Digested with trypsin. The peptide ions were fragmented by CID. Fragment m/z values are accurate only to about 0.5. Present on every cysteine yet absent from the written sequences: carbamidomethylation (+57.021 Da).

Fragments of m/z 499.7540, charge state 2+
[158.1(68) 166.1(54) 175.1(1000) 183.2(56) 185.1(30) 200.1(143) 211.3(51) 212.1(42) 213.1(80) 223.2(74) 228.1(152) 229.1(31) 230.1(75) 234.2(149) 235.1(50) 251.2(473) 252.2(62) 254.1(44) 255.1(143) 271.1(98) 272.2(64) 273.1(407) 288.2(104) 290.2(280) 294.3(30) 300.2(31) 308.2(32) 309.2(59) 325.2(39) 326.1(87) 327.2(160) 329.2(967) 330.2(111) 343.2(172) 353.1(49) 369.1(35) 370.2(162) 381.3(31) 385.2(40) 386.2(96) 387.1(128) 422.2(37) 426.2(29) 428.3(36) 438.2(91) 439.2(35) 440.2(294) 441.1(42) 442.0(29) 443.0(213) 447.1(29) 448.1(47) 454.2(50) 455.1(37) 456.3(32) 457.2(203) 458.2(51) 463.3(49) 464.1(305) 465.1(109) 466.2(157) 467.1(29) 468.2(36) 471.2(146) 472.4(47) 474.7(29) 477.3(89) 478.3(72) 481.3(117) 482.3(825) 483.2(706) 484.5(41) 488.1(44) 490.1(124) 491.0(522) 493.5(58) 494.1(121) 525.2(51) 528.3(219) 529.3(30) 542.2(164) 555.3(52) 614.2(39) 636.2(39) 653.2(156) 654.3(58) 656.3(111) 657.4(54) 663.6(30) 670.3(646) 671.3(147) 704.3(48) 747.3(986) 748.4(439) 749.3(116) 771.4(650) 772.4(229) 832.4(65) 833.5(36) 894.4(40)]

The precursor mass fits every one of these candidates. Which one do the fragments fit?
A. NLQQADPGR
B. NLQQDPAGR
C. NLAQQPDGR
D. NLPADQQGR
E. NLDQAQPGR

E, namely NLDQAQPGR. Matches among the b and y ions: 9 for A, 7 for B, 6 for C, 7 for D and 14 for E.

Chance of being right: 99%
Ions assigned:
y1-NH3: 158.1
y1: 175.1
a2: 200.1
b2: 228.1
b3-H2O: 325.2
b3-NH3: 326.1
y3: 329.2
b3: 343.2
y7++: 386.2
y4-NH3: 440.2
y4-NH3 isotope: 441.1
y8++: 443.0
b4-NH3: 454.2
y4: 457.2
y4 isotope: 458.2
b4: 471.2
b4 isotope: 472.4
prec-H2O++: 491.0
b5-NH3: 525.2
y5: 528.3
y5 isotope: 529.3
b5: 542.2
b6-NH3: 653.2
b6-NH3 isotope: 654.3
y6: 656.3
y6 isotope: 657.4
b6: 670.3
b6 isotope: 671.3
y7: 771.4
y7 isotope: 772.4